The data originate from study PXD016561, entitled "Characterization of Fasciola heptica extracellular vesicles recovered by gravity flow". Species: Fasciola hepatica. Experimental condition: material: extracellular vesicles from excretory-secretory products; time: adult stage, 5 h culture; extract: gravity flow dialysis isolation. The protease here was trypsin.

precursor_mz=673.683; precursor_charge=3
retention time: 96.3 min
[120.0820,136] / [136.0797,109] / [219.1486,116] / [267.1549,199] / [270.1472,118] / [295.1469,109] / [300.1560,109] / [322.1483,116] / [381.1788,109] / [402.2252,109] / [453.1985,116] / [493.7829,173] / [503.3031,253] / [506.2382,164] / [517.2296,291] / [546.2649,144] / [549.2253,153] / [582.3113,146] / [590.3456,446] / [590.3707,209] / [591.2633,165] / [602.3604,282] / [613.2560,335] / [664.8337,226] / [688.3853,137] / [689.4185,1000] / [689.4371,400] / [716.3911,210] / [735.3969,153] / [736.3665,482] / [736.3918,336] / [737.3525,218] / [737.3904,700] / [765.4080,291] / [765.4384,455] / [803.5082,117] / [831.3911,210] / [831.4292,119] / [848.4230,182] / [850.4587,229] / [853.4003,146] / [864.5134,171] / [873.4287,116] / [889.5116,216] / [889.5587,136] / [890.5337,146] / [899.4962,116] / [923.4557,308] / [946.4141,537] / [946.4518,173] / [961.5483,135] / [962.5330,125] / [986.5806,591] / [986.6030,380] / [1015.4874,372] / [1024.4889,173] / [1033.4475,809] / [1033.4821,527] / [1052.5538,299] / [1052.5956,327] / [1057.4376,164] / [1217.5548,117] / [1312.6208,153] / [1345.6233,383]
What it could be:
1. FDRSPLDDSPSIVSTALAK - very likely
PTMs: none | Chemical formula: C88H143N23O31 | Backbone bonds with an ion: 8 of 18 | Protein: Uncharacterized protein (D915_004712, A0A4E0S1H3) | Protein positions: 596-614 | Neutral mass: 2018.027 Da | Stretches of unproven order: F1-S4, P5-D7, S14-K19
Explained peaks: y6 = 590.3456; y7 = 689.4185; y9 = 889.5116; y10 = 986.5806; b4 = 506.2382; b7 = 831.3911; b8 = 946.4141; b9 = 1033.4475; b9^2+ = 517.2296; b11 = 1217.5548; b12-18 = 1312.6208; immonium F = 120.0820